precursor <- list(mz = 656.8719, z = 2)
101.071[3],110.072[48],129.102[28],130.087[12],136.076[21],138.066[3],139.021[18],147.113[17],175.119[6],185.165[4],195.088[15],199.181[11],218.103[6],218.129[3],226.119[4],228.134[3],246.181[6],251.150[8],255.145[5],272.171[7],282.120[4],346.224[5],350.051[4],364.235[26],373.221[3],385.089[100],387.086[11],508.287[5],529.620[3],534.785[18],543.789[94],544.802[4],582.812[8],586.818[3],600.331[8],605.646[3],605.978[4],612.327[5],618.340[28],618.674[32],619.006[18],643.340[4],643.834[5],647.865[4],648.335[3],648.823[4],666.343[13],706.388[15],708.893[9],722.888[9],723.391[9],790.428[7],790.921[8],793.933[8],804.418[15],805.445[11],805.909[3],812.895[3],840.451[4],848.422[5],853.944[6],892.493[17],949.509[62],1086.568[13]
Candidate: ILHGSVGYLTPR
Match probability: 0.99
Runners-up: none in contention
Calculated monoisotopic mass: 1311.7299 Da; Backbone bonds with an ion: 9 of 11; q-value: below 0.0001; Protein: Mediator of RNA polymerase II transcription subunit 1 (Med1, Q925J9); Residues: 203-214; Organism: Mus musculus; Measured neutral mass: 1311.729 Da; Residues the ladder does not order: G7-L9
Peak annotations:
110.072: Imm-H
136.076: Imm-Y
175.119: y1
195.088: int(HG)
199.181: a2
251.150: int(LH)
255.145: y2-NH3
272.171: y2
282.120: int(HGS)
346.224: b3-H2O
364.235: b3
373.221: y3
508.287: b5
534.785: y10-H2O++
543.789: y10++
600.331: y11++
647.865: p-H2O++
706.388: y6
892.493: y8
949.509: y9
1086.568: y10

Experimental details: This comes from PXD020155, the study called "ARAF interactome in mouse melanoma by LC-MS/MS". The sample comes from Mus musculus. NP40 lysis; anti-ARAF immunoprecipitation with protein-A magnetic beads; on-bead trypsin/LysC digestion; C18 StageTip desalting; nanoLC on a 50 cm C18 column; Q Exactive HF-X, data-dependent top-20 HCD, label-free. Sample details: strain: NRAS-mutated mouse melanoma cells; material: cultured melanoma cells; medium: HAM F-12 with 10% fetal bovine serum; extract: anti-ARAF immunoprecipitation, on-bead tryptic digest. Digestion protease: trypsin. Setup: Q Exactive HF-X, HCD.